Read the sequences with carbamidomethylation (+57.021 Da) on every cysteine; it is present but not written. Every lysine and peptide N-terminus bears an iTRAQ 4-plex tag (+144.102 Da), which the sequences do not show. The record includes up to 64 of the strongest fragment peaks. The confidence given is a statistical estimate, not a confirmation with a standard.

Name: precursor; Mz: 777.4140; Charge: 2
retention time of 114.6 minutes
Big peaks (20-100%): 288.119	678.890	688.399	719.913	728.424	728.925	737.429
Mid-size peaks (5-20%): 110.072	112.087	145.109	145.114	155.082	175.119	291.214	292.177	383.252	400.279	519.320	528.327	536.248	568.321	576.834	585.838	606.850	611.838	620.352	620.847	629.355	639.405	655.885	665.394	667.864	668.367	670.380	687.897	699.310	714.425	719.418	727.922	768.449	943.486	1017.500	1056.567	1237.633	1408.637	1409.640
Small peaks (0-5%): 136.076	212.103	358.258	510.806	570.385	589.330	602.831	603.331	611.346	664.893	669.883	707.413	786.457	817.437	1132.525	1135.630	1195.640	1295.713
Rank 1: VRLGS[Phospho]EIRDSVV
Conf.: 90%
Competing matches: VRLGSEIRDS[Phospho]VV (confidence 10%)
Theoretical neutral mass: 1552.8096 Da
Error: +2.5 ppm
Explained intensity: 47%
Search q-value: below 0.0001
Protein: Semaphorin-4B (Sema4b, Q62179)
Organism: Mus musculus
Order not shown by the fragments: V1-R2, L3-G4, I7-V12
Annotation, assuming the first: 728.93 p-98^2+i, 728.42 p-98^2, 688.40 y6, 145.11 tag ion, 576.83 b9-98^2, 768.45 b6-98, 400.28 b2, 1056.57 y10-98, 112.09 imm(R-17), 620.35 b10-98^2, 943.49 y9-98, 639.41 b5-98, 519.32 b8-98^2, 383.25 b2-17, 817.44 y7, 669.88 b11-98^2, 570.39 b4

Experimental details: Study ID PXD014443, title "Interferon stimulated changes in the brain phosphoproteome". The sample derives from Mus musculus. The sample: material: primary astrocytes; extract: singly phosphorylated peptides; fraction: 2. Cleaved with trypsin. Instrument used: Q Exactive.